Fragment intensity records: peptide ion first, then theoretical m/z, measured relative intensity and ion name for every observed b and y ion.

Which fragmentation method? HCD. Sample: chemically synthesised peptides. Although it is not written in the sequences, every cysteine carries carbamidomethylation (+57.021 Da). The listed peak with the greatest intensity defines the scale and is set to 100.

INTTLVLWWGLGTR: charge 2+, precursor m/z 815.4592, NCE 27
175.119 7 y1
228.134 25 b2
329.182 15 b3
333.188 13 y3
430.230 14 b4
446.272 4 y4
503.294 45 y5
543.314 12 b5
642.382 16 b6
689.373 47 y6
875.452 100 y7
941.545 6 b8
988.536 91 y8
1087.605 66 y9
1200.689 27 y10
1297.730 4 b11
1301.736 12 y11
1402.784 6 y12

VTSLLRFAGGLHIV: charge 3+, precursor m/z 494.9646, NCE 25
118.086 1 y1
201.123 22 b2
231.170 2 y2
288.155 1 b3
298.182 1 y6 2+
335.716 1 b6 2+
368.229 2 y3
401.239 1 b4
409.250 1 b7 2+
444.769 1 b8 2+
485.285 2 y9 2+
538.335 1 y5
541.827 9 y10 2+
595.356 4 y6
598.369 8 y11 2+
626.862 2 b12 2+
641.885 100 y12 2+
666.393 1 y7
683.404 4 b13 2+
692.409 54 y13 2+
813.462 1 y8
1115.657 1 b11

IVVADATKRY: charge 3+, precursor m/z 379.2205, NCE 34
182.081 2 y1
213.160 18 b2
233.642 1 y3 2+
284.166 8 y4 2+
312.228 1 b3
319.685 31 y5 2+
338.182 12 y2
377.198 37 y6 2+
412.717 68 y7 2+
462.251 27 y8 2+
466.277 21 y3
511.785 3 y9 2+
567.325 38 y4
569.329 1 b6
638.362 74 y5
753.389 75 y6
824.426 100 y7
923.495 8 y8

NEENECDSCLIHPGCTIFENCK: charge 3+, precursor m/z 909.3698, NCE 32
147.113 8 y1
244.093 94 b2
307.143 37 y2
373.135 44 b3
421.186 28 y3
487.178 7 b4
550.229 20 y4
613.271 14 y10 2+
616.221 7 b5
681.800 18 y11 2+
697.297 34 y5
738.342 6 y12 2+
794.884 4 y13 2+
810.381 6 y6
874.899 6 y14 2+
911.429 4 y7
918.416 21 y15 2+
975.929 16 y16 2+
1015.406 4 b17 2+
1055.944 19 y17 2+
1071.460 3 y8
1120.466 8 y18 2+
1128.481 17 y9
1177.487 7 y19 2+
1225.534 100 y10
1242.008 5 y20 2+
1362.593 27 y11
1475.677 5 y12
1588.761 3 y13

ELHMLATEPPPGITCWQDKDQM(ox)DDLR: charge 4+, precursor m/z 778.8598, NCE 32
175.119 21 y1
243.134 1 b2
288.203 100 y2
380.193 47 b3
403.230 19 y3
463.226 4 b8 2+
511.233 39 b4
511.752 4 b9 2+
518.257 5 y4
518.740 5 y8 2+
560.279 2 b10 2+
624.317 39 b5
637.316 3 b12 2+
640.283 4 y10 2+
665.292 33 y5
665.296 33 y16 3+
695.354 43 b6
697.647 77 y17 3+
729.998 41 y18 3+
733.322 6 y11 2+
744.382 2 b14 2+
793.351 11 y6
796.402 21 b7
813.338 8 y12 2+
863.862 15 y13 2+
917.437 9 b16 2+
920.404 5 y14 2+
925.445 41 b8
948.914 15 y15 2+
957.435 5 y24 3+
997.441 84 y16 2+
1022.498 5 b9
1036.473 8 y8
1045.967 44 y17 2+
1094.494 12 y18 2+
1151.500 6 y9
1209.539 3 y20 2+
1465.638 3 y11
1625.668 2 y12

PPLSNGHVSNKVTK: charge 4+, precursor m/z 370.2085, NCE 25
147.113 16 y1
159.113 1 y4 3+
174.118 5 y3 2+
195.113 2 b2
238.166 2 y4 2+
248.160 37 y2
304.847 5 y8 3+
308.197 3 b3
323.854 2 y9 3+
347.229 23 y3
352.180 16 b7 2+
388.237 13 y7 2+
390.879 2 y11 3+
395.229 4 b4
401.714 6 b8 2+
410.891 7 b12 3+
428.574 2 y12 3+
444.574 2 b13 3+
445.230 10 b9 2+
456.767 8 y8 2+
460.925 100 y13 3+
475.324 2 y4
485.277 7 y9 2+
502.251 9 b10 2+
509.272 10 b5
542.299 5 y10 2+
566.293 16 b6
566.299 16 b11 2+
585.815 51 y11 2+
589.367 3 y5
615.833 2 b12 2+
642.357 33 y12 2+
676.399 22 y6
703.352 7 b7
775.467 10 y7
802.421 1 b8
889.453 2 b9

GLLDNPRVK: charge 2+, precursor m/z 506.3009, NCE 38
147.113 6 y1
171.113 42 b2
246.181 4 y2
250.171 3 y4 2+
284.197 6 b3
307.193 10 y5 2+
364.706 6 y6 2+
399.224 3 b4
402.282 6 y3
421.248 13 y7 2+
477.790 3 y8 2+
499.335 80 y4
513.267 1 b5
613.378 99 y5
728.405 100 y6
766.421 3 b7
841.489 64 y7

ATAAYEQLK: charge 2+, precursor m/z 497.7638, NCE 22
147.113 9 y1
173.092 100 b2
244.129 19 b3
260.197 5 y2
315.166 25 b4
340.684 6 y5 2+
376.203 3 y6 2+
388.255 6 y3
411.721 34 y7 2+
462.245 25 y8 2+
478.230 4 b5
517.298 19 y4
607.272 1 b6
680.361 49 y5
735.331 1 b7
751.398 46 y6
822.436 87 y7
848.415 1 b8
923.483 2 y8